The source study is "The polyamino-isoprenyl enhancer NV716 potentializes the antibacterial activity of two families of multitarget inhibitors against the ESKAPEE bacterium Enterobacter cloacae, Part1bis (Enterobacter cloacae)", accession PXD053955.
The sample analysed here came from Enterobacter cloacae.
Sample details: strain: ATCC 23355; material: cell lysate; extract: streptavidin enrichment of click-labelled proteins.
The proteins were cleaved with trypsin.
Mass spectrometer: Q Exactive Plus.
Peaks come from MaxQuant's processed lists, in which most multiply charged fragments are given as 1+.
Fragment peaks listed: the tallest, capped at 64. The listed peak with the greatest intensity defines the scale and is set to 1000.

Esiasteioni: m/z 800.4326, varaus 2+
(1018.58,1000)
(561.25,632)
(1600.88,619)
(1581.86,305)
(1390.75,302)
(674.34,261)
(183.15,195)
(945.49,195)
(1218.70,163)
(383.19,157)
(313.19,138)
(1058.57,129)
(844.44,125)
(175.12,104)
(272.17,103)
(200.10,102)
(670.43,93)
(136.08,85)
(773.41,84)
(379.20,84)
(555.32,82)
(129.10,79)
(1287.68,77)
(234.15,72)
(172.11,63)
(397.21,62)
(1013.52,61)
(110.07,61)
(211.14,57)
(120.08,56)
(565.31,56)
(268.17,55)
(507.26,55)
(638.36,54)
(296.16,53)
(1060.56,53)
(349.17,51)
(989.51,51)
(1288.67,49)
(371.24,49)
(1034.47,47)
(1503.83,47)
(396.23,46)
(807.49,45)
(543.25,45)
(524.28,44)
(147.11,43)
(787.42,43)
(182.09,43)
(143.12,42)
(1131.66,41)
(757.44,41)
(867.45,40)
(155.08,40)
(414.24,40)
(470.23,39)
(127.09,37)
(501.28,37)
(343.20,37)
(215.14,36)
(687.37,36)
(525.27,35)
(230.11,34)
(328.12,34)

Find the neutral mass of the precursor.
The neutral mass is 1598.851 Da, from (m/z − 1.00728) × 2.

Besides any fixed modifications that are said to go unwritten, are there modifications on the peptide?
No, none to report.

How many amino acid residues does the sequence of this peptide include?
Residue count: 15.

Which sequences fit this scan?
QALTQLTAVLPDDSK - 0.99

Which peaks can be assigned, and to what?
y5 (561.25), y6 (674.34), y9 (945.49), b3 (313.19), y10 (1058.57), y8 (844.44), b2 (200.10), y7 (773.41), y1-H2O (129.10), y12 (1287.68), y2 (234.15), a2 (172.11), b4-NH3 (397.21), b6-NH3 (638.36), b3-NH3 (296.16), y3 (349.17), b4-H2O (396.23), y5-H2O (543.25), b5-H2O (524.28), y1 (147.11), b2-H2O (182.09), b4 (414.24), int LTQ (343.20), b5-NH3 (525.27), int PDD (328.12)